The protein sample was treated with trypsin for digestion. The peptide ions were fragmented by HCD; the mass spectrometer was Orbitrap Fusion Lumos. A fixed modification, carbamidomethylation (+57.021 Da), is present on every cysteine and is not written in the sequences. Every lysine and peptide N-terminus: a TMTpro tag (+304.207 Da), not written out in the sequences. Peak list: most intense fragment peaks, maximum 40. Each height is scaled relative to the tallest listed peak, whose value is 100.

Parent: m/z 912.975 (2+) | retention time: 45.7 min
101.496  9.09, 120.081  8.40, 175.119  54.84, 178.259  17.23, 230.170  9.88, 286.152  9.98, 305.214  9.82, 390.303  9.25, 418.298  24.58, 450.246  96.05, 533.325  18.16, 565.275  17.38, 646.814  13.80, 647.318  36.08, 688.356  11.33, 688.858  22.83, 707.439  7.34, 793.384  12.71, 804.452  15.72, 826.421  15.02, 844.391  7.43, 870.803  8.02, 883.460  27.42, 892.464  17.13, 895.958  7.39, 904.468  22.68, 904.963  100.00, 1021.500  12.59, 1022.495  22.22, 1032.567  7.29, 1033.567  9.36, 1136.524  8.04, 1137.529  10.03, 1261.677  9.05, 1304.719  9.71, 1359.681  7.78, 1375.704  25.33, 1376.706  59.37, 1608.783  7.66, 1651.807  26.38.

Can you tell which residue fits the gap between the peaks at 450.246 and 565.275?
Here the gap is 115.029, a match for aspartate (D) with its residue mass of 115.027.

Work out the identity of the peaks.
175.119 (y1), 450.246 (y3), 565.275 (y4), 793.384 (y6), 1021.500 (y8), 1136.524 (y9), 646.814 (y10++), 418.298 (b1), 533.325 (b2), 804.452 (b4), 1032.567 (b6), 1375.704 (b9), 688.356 (b9++), 286.152 (y2-NH3), 390.303 (a1), 904.468 (prec-NH3++), 120.081 (Imm-F), 305.214 (tag ion), 1033.567 (b6 isotope), 1137.529 (y9 isotope)

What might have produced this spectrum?
LDRDVEVEDFQR, 99%

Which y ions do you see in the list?
y1, y3, y4, y6, y8, y9 and y10.

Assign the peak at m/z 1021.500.
At m/z 1021.500 the ion is y8, which denotes the last 8 residues (VEVEDFQR), charge 1+.

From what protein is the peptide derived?
Laminin subunit alpha-4 (Lama4, P97927), residues 1374 to 1385.